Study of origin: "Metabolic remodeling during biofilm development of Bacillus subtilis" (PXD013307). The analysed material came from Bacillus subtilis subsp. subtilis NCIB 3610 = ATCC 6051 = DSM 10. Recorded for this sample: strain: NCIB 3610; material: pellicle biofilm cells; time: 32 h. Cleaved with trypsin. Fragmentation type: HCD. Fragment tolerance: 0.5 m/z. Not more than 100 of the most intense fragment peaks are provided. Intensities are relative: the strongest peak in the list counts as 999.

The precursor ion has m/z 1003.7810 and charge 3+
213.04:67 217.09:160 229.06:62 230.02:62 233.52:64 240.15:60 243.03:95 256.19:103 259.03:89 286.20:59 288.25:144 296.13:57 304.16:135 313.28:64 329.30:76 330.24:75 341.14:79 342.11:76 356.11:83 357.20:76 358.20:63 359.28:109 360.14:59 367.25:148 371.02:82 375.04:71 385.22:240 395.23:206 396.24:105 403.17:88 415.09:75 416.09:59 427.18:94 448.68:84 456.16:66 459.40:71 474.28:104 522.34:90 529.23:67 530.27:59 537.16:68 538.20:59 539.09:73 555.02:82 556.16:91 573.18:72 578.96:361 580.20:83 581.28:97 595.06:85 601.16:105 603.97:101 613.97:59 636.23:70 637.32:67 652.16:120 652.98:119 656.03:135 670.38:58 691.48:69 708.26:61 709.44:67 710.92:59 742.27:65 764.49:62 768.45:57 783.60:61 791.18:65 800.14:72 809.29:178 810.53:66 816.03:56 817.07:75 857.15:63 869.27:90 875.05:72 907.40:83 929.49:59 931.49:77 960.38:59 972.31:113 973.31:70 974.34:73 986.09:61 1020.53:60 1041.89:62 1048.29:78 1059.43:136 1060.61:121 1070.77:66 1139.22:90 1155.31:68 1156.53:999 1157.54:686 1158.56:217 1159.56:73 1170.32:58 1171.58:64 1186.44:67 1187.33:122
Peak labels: 288.25 = y2, 708.26 = y5, 809.29 = y6, 972.31 = y7, 1059.43 = y8, 1156.53 = y9, 578.96 = y9²⁺, 573.18 = b5, 213.04 = b2-H2O, 556.16 = b5-NH3, 1187.33 = b10-H2O, 973.31 = y7 iso1, 1157.54 = y9 iso1
Call: ETNNNTC[+57.0215]IEEVWSEFPSYTQYEIR
Probability correct: 90%
Calculated monoisotopic mass: 3008.3134 Da
Precursor error: +2.6 ppm
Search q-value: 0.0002
Species: Bacillus subtilis
Observed mass: 3008.321 Da